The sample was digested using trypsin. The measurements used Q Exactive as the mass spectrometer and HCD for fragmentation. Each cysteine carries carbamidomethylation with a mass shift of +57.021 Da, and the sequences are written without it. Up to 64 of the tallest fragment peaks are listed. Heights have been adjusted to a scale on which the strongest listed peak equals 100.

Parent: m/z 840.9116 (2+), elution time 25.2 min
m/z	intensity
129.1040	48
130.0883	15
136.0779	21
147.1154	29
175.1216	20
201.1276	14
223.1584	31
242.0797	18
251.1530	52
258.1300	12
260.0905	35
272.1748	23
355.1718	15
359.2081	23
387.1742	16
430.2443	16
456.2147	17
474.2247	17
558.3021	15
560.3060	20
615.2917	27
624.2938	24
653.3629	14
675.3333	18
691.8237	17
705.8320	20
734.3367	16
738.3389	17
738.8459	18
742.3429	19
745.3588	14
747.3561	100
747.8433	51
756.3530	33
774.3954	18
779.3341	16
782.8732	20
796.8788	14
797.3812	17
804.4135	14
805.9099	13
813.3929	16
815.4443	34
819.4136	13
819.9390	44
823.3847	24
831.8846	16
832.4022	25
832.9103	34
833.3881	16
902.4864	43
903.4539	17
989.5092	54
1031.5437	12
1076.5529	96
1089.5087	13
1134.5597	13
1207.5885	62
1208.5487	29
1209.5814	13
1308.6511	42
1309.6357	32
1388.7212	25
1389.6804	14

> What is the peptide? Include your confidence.
DGSLTMSSSGSLQASPR [99%]

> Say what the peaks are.
175.12 (y1); 272.17 (y2); 359.21 (y3); 430.24 (y4); 558.30 (y5); 815.44 (y8); 902.49 (y9); 989.51 (y10); 1076.55 (y11); 1207.59 (y12); 1308.65 (y13); 260.09 (b3); 474.22 (b5); 779.33 (b8); 774.40 (y16-H2O 2+); 242.08 (b3-H2O); 456.21 (b5-H2O); 832.40 (p-NH3 2+); 832.91 (p-NH3 2+ isotope)

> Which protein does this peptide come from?
Enhancer of mRNA-decapping protein 4 (EDC4, Q6P2E9), residues 662 to 678.

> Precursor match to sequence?
Using the theoretical m/z of 840.8965, one obtains an error of +17.9 ppm.